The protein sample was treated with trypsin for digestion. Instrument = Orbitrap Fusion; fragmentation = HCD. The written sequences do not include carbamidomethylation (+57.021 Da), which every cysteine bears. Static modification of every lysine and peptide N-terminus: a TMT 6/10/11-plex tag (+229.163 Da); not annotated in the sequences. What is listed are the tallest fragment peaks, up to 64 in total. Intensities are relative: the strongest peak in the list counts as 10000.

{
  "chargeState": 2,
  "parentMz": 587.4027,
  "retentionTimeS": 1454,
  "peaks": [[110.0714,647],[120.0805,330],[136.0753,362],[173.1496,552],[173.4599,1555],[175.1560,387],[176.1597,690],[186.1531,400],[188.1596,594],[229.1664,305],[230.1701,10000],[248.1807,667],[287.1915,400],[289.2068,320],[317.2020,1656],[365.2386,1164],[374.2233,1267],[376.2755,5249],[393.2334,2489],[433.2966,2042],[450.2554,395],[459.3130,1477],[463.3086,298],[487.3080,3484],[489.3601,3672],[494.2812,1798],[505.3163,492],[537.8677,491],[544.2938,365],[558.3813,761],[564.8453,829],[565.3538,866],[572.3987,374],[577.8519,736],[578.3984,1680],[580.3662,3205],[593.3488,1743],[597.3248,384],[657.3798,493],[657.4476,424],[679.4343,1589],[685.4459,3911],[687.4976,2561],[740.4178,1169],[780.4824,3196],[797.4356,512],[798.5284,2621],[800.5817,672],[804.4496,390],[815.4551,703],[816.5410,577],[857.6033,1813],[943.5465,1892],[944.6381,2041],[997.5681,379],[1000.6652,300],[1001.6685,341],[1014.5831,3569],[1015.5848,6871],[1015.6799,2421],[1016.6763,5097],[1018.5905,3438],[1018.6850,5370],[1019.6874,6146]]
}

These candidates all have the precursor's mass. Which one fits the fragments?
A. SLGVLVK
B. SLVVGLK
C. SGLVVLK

Candidate C, SGLVVLK.

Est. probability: 98%
Peak annotations:
- 230.1701: whole tag
- 376.2755: y1
- 685.4459: b5
- 489.3601: y2
- 487.3080: b3
- 798.5284: b6
- 687.4976: y4
- 857.6033: y6
- 578.3984: p-H2O(2+)
- 317.2020: b1
- 459.3130: a3
- 374.2233: b2
- 800.5817: y5
- 657.4476: a5
- 289.2068: a1